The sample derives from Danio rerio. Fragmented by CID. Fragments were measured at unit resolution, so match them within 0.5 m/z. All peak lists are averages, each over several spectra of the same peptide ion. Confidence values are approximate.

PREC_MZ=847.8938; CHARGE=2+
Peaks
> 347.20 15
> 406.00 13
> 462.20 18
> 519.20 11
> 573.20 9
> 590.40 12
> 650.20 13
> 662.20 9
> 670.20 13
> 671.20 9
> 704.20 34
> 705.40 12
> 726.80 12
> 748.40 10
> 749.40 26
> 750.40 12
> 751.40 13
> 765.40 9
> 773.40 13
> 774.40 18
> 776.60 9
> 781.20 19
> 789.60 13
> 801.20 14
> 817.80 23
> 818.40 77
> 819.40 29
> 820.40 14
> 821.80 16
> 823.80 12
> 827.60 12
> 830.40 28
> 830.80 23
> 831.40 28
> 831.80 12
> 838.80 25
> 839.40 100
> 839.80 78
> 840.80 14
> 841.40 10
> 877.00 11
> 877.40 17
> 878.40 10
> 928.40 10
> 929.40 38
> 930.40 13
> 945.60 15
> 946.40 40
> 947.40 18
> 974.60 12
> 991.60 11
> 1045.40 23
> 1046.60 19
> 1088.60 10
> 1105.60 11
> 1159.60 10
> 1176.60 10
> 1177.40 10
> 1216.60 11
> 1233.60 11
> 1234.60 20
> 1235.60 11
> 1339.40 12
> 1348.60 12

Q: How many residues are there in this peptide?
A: It contains 14 residues.

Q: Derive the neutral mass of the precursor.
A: 1693.773 Da. Working: subtract the proton mass 1.00728 from the m/z, then multiply by 2.

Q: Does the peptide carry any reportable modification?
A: No.

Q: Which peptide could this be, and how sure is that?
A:
1. IIEYMVQNNQDDGR: very strong, 99%

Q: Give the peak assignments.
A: [(839.80, "p-NH3++"), (818.40, "y7"), (946.40, "y8"), (929.40, "y8-NH3"), (704.20, "y6"), (819.40, "y7 isotope"), (749.40, "b6"), (838.80, "p-H2O++"), (1045.40, "y9"), (1046.60, "y9 isotope"), (947.40, "y8 isotope"), (462.20, "y4"), (877.40, "b7"), (347.20, "y3"), (650.20, "b5"), (930.40, "y8-NH3 isotope"), (750.40, "b6 isotope"), (590.40, "y5"), (1348.60, "b11"), (1105.60, "b9"), (1216.60, "b10-NH3"), (519.20, "b4"), (991.60, "b8"), (1233.60, "b10"), (928.40, "y8-H2O"), (878.40, "b7 isotope"), (1176.60, "y10"), (1088.60, "b9-NH3"), (573.20, "y5-NH3")]

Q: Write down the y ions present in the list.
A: y3, y4, y5, y6, y7, y8, y9 and y10.

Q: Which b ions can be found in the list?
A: b4, b5, b6, b7, b8, b9, b10 and b11.